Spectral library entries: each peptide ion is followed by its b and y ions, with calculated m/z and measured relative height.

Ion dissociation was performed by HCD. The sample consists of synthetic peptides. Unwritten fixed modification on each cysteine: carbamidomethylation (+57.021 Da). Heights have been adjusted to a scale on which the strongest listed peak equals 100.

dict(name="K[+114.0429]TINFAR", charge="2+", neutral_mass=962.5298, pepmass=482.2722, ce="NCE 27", peakList=[(175.119,12,"y1"),(246.156,14,"y2"),(344.193,17,"b2"),(393.224,18,"y3"),(457.277,10,"b3"),(507.267,43,"y4"),(571.320,5,"b4"),(620.352,100,"y5"),(718.388,5,"b5"),(721.399,72,"y6"),(789.425,6,"b6")])

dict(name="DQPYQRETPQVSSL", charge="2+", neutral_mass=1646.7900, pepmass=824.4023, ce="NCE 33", peakList=[(132.102,18,"y1"),(219.134,56,"y2"),(244.093,100,"b2"),(306.166,24,"y3"),(341.146,9,"b3"),(405.234,6,"y4"),(504.209,3,"b4"),(509.733,5,"b8++"),(533.293,2,"y5"),(558.259,7,"b9++"),(622.289,15,"b10++"),(630.346,39,"y6"),(632.267,1,"b5"),(671.823,7,"b11++"),(702.859,5,"y12++"),(788.369,5,"b6"),(917.411,11,"b7"),(1016.537,10,"y9"),(1018.459,58,"b8"),(1144.596,7,"y10"),(1243.570,20,"b10"),(1307.659,4,"y11"),(1342.639,10,"b11"),(1404.712,23,"y12"),(1429.671,1,"b12")])

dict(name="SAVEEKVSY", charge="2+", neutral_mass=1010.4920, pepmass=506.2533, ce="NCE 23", peakList=[(159.076,53,"b2"),(182.081,26,"y1"),(258.145,33,"b3"),(269.113,28,"y2"),(368.182,1,"y3"),(377.685,1,"y6++"),(387.187,10,"b4"),(415.716,3,"b8++"),(427.219,100,"y7++"),(462.737,5,"y8++"),(496.277,8,"y4"),(516.230,4,"b5"),(625.319,25,"y5"),(644.325,2,"b6"),(743.393,13,"b7"),(754.362,53,"y6"),(830.425,12,"b8"),(853.430,34,"y7"),(924.467,1,"y8")])

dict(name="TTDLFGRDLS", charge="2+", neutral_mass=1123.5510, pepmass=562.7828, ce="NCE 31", peakList=[(106.050,3,"y1"),(203.103,27,"b2"),(219.134,2,"y2"),(318.130,40,"b3"),(347.680,2,"y6++"),(404.222,2,"y7++"),(431.214,6,"b4"),(453.719,2,"b8++"),(490.262,3,"y4"),(547.283,49,"y5"),(578.282,1,"b5"),(694.352,93,"y6"),(791.405,2,"b7"),(807.436,45,"y7"),(906.432,14,"b8"),(922.463,100,"y8"),(1019.516,2,"b9"),(1023.511,8,"y9")])

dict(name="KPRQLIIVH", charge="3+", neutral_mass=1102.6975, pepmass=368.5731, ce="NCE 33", peakList=[(156.077,100,"y1"),(255.145,14,"y2"),(368.229,4,"y3"),(368.745,2,"b6++"),(481.313,1,"y4"),(488.309,13,"y8++"),(623.399,2,"b5"),(736.483,2,"b6"),(849.567,1,"b7")])

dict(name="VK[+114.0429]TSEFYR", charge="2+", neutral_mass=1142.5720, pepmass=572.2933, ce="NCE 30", peakList=[(175.119,5,"y1"),(338.182,3,"y2"),(342.214,9,"b2"),(443.261,4,"b3"),(485.251,8,"y3"),(522.759,26,"y7++"),(614.293,4,"y4"),(701.325,23,"y5"),(802.373,100,"y6"),(1044.511,9,"y7")])

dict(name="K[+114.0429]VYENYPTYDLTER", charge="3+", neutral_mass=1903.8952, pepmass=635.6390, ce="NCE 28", peakList=[(175.119,4,"y1"),(342.214,12,"b2"),(398.695,5,"y6++"),(405.209,11,"y3"),(497.746,76,"y8++"),(505.277,11,"b3"),(518.293,23,"y4"),(633.320,42,"y5"),(634.320,17,"b4"),(748.362,70,"b5"),(796.384,54,"y6"),(897.431,55,"y7"),(911.426,56,"b6"),(994.484,100,"y8")])

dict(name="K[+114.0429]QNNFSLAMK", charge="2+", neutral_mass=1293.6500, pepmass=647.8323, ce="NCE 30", peakList=[(147.113,35,"y1"),(278.153,45,"y2"),(349.190,40,"y3"),(371.204,18,"b2"),(417.199,4,"b6++"),(462.274,13,"y4"),(485.247,8,"b3"),(509.259,2,"b8++"),(526.763,2,"y9++"),(549.307,24,"y5"),(599.290,5,"b4"),(696.375,18,"y6"),(746.358,7,"b5"),(810.418,19,"y7"),(833.390,9,"b6"),(924.461,100,"y8"),(946.474,11,"b7"),(1017.511,20,"b8"),(1052.519,28,"y9"),(1148.552,7,"b9")])

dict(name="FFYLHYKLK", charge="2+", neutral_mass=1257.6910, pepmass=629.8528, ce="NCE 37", peakList=[(147.113,42,"y1"),(260.197,37,"y2"),(295.144,100,"b2"),(344.711,17,"y5++"),(388.292,36,"y3"),(401.253,7,"y6++"),(458.207,22,"b3"),(482.784,8,"y7++"),(551.355,54,"y4"),(556.319,8,"y8++"),(571.292,3,"b4"),(688.414,52,"y5"),(708.350,11,"b5"),(801.498,29,"y6"),(871.414,6,"b6"),(964.561,32,"y7"),(999.509,2,"b7"),(1111.630,6,"y8")])

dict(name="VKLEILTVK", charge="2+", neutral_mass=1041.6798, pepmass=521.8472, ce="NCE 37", peakList=[(147.113,55,"y1"),(228.171,49,"b2"),(246.181,33,"y2"),(341.255,20,"b3"),(347.229,68,"y3"),(460.313,38,"y4"),(470.297,7,"b4"),(472.313,51,"y8++"),(573.397,30,"y5"),(583.381,4,"b5"),(696.465,2,"b6"),(702.440,45,"y6"),(797.513,13,"b7"),(815.524,100,"y7"),(943.619,9,"y8")])

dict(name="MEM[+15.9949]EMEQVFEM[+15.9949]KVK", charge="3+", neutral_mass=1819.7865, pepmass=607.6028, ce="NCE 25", peakList=[(147.113,9,"y1"),(246.181,3,"y2"),(261.090,33,"b2"),(261.159,2,"y4++"),(325.681,1,"y5++"),(374.276,1,"y3"),(399.215,12,"y6++"),(408.126,9,"b3"),(448.749,5,"y7++"),(512.778,6,"y8++"),(521.312,5,"y4"),(537.168,11,"b4"),(577.300,6,"y9++"),(642.820,12,"y10++"),(650.354,13,"y5"),(668.209,10,"b5"),(707.341,29,"y11++"),(780.859,100,"y12++"),(797.251,11,"b6"),(797.423,40,"y6"),(837.848,1,"b13++"),(845.380,69,"y13++"),(896.491,14,"y7"),(925.310,16,"b7"),(1024.378,5,"b8"),(1024.550,5,"y8"),(1153.592,3,"y9"),(1284.633,2,"y10")])

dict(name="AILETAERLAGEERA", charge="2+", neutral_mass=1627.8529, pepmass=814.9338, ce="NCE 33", peakList=[(185.128,14,"b2"),(246.156,10,"y2"),(298.213,8,"b3"),(375.199,29,"y3"),(427.255,3,"b4"),(451.246,14,"y8++"),(528.303,2,"b5"),(561.263,5,"y5"),(601.810,15,"y11++"),(632.300,6,"y6"),(666.331,2,"y12++"),(722.873,3,"y13++"),(728.383,2,"b7"),(745.384,6,"y7"),(770.410,16,"b14++"),(779.415,100,"y14++"),(884.484,7,"b8"),(997.568,2,"b9"),(1068.605,4,"b10"),(1254.669,16,"b12"),(1383.711,4,"b13")])

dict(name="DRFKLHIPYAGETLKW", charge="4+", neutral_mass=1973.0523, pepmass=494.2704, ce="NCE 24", peakList=[(205.097,25,"y1"),(274.166,16,"y4++"),(333.192,30,"y2"),(336.531,3,"b8+++"),(338.687,2,"y5++"),(367.198,3,"y6++"),(390.885,8,"b9+++"),(399.224,6,"b6++"),(402.716,3,"y7++"),(414.565,11,"b10+++"),(433.572,7,"b11+++"),(446.276,20,"y3"),(455.767,26,"b7++"),(476.594,2,"y12+++"),(504.293,10,"b8++"),(510.268,4,"b13+++"),(547.324,56,"y4"),(585.825,100,"b9++"),(590.661,2,"b15+++"),(621.343,65,"b10++"),(649.854,69,"b11++"),(676.366,15,"y5"),(714.388,32,"y12++"),(733.388,28,"y6"),(764.899,5,"b13++"),(804.425,3,"y7"),(821.441,5,"b14++"),(910.526,7,"b7")])

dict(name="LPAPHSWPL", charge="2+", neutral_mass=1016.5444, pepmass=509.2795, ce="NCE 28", peakList=[(132.102,8,"y1"),(211.144,46,"b2"),(229.155,100,"y2"),(282.181,3,"b3"),(379.234,3,"b4"),(395.206,5,"b7++"),(404.211,9,"y7++"),(415.234,6,"y3"),(443.732,10,"b8++"),(452.737,58,"y8++"),(502.266,5,"y4"),(516.293,3,"b5"),(603.325,5,"b6"),(639.325,30,"y5"),(736.378,100,"y6"),(789.404,35,"b7"),(807.415,81,"y7"),(886.457,15,"b8"),(904.468,71,"y8")])